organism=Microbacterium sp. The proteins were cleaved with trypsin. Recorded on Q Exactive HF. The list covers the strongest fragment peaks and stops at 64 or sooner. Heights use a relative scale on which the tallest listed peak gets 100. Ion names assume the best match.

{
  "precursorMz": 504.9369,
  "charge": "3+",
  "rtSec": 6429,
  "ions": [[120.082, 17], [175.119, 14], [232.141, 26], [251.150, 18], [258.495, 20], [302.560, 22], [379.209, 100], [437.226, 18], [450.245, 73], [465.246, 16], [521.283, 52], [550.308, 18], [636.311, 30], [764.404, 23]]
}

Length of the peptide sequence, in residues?
Number of residues: 13.

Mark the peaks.
175.119  y1 +R
232.141  y2 +G
379.209  y3 +F
450.245  y4 +A
521.283  y5 +A
636.311  y6 +D
437.226  b3 +WIH
764.404  b6 +LVD
251.150  int. IH
465.246  int. HLVD
120.082  immonium F

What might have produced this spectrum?
WIHLVDLDAAFGR 0.99

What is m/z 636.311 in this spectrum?
The ion observed at m/z 636.311 is y6. It represents the last 6 residues (DAAFGR), charge 1+.

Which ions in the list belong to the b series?
b3 and b6.